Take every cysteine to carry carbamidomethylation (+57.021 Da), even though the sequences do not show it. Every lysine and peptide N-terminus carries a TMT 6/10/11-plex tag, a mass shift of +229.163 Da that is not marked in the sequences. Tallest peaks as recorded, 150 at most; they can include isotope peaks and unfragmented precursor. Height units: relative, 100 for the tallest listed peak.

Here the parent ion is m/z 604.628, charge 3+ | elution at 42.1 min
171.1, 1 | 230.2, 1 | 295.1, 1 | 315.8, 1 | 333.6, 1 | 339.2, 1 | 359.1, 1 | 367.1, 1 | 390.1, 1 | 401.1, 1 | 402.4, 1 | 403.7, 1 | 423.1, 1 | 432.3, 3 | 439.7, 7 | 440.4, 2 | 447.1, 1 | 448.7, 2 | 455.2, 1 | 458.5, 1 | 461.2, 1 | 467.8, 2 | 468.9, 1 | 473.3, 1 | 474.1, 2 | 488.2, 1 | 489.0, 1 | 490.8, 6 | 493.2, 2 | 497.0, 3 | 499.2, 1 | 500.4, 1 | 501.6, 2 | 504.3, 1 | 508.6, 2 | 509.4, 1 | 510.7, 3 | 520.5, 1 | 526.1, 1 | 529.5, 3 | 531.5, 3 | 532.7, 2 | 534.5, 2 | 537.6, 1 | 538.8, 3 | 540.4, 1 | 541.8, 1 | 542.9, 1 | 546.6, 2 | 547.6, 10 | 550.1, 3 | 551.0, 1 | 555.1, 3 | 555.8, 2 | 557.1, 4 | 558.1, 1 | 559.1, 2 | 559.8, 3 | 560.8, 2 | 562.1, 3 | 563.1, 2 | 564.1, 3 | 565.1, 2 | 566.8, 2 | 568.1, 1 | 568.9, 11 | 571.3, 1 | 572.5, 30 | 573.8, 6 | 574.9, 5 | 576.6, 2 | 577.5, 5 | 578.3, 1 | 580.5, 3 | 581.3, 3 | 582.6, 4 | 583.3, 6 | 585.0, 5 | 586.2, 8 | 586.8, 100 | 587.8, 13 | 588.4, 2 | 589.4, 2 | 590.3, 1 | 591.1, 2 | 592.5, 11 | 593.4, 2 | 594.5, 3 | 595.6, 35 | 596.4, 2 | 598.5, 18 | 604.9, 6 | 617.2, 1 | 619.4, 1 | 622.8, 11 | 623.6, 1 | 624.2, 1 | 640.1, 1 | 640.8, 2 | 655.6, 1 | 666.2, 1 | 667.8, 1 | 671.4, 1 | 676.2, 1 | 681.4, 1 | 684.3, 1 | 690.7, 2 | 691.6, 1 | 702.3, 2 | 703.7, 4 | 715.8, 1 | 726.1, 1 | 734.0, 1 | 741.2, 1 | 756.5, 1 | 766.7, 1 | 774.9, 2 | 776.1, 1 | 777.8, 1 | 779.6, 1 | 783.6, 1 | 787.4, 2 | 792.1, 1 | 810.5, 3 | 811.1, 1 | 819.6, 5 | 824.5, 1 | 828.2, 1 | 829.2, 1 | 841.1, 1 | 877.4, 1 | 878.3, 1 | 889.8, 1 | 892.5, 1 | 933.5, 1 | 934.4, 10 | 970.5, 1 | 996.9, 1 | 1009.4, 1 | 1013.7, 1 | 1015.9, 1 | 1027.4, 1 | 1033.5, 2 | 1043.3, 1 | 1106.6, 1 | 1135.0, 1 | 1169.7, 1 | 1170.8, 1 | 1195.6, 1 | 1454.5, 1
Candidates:
1) HHLSDDHGHDVASR	90%
Elemental formula: C72[13C]4H115N26[15N]O25
Backbone bonds with an ion: 5 of 13
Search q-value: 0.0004
Species: Rattus norvegicus
Stretches of unproven order: H1-L3, H7-H9, V11-R14
Peak labels: 432.3 -> y4, 547.6 -> y5, 439.7 -> y8^2, 555.1 -> y10^2, 598.5 -> y11^2, 934.4 -> b6, 467.8 -> b6^2, 810.5 -> b13-18^2

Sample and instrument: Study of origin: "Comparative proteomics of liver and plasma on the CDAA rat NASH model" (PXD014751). The sample was sourced from Rattus norvegicus. Conditions of this sample: strain: Han Wistar (RjHan:WI); time: 12 weeks on diet; diet: CDAA and CSAA animals mixed in one TMT plex. The digestion used trypsin. Measured on Orbitrap Fusion Lumos (CID). MS2 resolution: low (0.5 m/z tolerance).